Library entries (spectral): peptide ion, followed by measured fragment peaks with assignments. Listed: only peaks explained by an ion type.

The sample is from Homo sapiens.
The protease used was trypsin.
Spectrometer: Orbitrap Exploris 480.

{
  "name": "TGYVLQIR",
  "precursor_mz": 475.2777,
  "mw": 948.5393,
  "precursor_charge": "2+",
  "peak_list": [[129.112, 3, "imm(R)"], [131.082, 10, "a2"], [136.076, 100, "imm(Y)"], [158.092, 4, "y1-NH3"], [159.077, 15, "b2"], [175.119, 20, "y1"], [242.151, 3, "internal LQ"], [271.177, 4, "y2-NH3"], [288.206, 5, "y2"], [322.141, 14, "b3"], [341.217, 6, "internal VLQ"], [399.240, 3, "y3-NH3"], [416.259, 13, "y3"], [466.278, 4, "prec-H2O++"], [466.766, 3, "prec-NH3++"], [529.346, 53, "y4"], [628.414, 52, "y5"], [791.474, 21, "y6"], [848.498, 19, "y7"]]
}
Chance of being right: 0.99